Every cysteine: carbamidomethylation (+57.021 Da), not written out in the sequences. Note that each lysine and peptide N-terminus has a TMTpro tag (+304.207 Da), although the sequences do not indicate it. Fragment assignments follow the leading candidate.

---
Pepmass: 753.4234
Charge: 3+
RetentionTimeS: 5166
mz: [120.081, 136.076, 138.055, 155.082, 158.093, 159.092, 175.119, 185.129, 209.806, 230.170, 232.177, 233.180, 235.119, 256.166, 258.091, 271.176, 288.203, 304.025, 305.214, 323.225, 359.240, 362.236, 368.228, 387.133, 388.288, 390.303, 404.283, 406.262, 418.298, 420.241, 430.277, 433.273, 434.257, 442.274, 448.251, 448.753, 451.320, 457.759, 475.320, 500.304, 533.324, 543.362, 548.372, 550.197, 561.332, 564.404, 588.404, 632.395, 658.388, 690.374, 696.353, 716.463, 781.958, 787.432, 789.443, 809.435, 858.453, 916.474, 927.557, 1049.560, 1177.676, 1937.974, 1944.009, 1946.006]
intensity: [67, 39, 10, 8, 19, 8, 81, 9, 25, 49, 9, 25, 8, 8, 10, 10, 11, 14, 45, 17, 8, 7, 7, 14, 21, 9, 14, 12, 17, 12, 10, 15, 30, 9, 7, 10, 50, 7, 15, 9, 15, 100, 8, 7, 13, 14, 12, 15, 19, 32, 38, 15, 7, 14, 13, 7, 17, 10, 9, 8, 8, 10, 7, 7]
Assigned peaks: y_1 (175.119) | y_2 (288.203) | y_3 (359.240) | y_4 (430.277) | y_5 (543.362) | y_6 (658.388) | y_7 (787.432) | y_8 (916.474) | y_11²⁺ (781.958) | b_1 (434.257) | b_3 (696.353) | b_4 (809.435) | b_9²⁺ (858.453) | y_1-NH3 (158.093) | y_2-NH3 (271.176) | a_1 (406.262) | internal-LAA (256.166) | imm F (120.081) | cleaved tag (305.214)
Rank 1: EFDLTKEEDLAALR (prob. 0.99)
Calculated monoisotopic mass: 2257.2451 Da
Mass error: +1.4 ppm
Backbone bonds with an ion: 11 of 13
Protein match: Dynamin-like GTPase OPA1, mitochondrial (Opa1, Q2TA68)
Protein positions: 347-360
Taxon: Rattus norvegicus
Observed mass: 2257.248 Da
Order not shown by the fragments: F2-D3, T5-K6

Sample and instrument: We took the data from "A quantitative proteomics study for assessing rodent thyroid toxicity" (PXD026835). Sample from Rattus norvegicus. Protease: trypsin. The mass spectrometer used was Q Exactive HF, with HCD as the fragmentation method.